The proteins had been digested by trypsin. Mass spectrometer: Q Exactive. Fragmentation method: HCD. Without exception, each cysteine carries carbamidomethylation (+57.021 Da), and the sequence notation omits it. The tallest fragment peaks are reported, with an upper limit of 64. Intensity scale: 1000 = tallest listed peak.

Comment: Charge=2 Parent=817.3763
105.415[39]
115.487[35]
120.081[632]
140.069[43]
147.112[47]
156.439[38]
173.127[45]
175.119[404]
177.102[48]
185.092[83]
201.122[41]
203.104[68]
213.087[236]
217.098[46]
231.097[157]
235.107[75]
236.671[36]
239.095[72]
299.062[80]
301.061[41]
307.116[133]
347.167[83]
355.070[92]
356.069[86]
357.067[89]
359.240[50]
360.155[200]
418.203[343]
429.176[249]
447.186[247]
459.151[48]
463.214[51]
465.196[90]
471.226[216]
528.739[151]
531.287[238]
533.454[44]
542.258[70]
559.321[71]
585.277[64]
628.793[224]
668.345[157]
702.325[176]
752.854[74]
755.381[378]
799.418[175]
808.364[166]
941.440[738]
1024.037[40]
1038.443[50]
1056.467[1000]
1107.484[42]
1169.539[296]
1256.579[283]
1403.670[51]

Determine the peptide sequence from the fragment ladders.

Precursor (2+) at m/z 817.3763: neutral mass 1632.738 Da.

Reading from the C-terminal end, the y series starts at water plus a proton (19.018):
y1 175.119: +156.101 = R
y3 347.167: +172.048 = a mass that would fit D + G
y4 418.203: +71.036 = A
y5 531.287: +113.084 = L/I
y6 668.345: +137.058 = H
y7 755.381: +87.036 = S
y9 941.440: +186.059 = a mass that would fit A + D, or E + G
y10 1056.467: +115.027 = D
y11 1169.539: +113.072 = L/I
y12 1256.579: +87.040 = S
What is left from the last y ion to MH+: 377.17 = a stretch that the mass alone does not identify

With a proton (1.007) as the starting point, the b ladder from the N-terminus reads:
b2 231.097: +230.090 = a mass that would fit E + T, or M + V
b4 465.196: +234.099 = a mass that would fit A + Y, or F + S, or H + P

Across the two ladders, b 231.097 to the complement of y 1256.579: 147.08 = F

Combined: [230.090]FSLD[186.059]SHLA[172.048]R. These steps give only the mass of each gap. L stands for leucine or isoleucine, which have the same mass.

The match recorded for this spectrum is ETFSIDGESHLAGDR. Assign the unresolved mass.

230.090: ET, 230.090 by calculation
186.059: GE, 186.064 by calculation
172.048: GD, 172.048 by calculation
Its calculated mass is 1632.738 Da, and the precursor gives 1632.738.

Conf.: very high, 99%
Marked peaks:
1056.467: y10
941.440: y9
120.081: Imm-F
175.119: y1
755.381: y7
418.203: y4
1169.539: y11
1256.579: y12
447.186: b4-18
531.287: y5
213.087: b2-18
628.793: y12(2+)
471.226: y9(2+)
360.155: b3-18
702.325: y13(2+)
808.364: precursor-18(2+)
231.097: b2
668.345: y6
528.739: y10(2+)
465.196: b4
347.167: y3
235.107: int. FS
752.854: y14(2+)
203.104: a2
585.277: y11(2+)
1403.670: y13
1038.443: y10-18
217.098: int. FS-18
173.127: int. SI-28
201.122: int. SI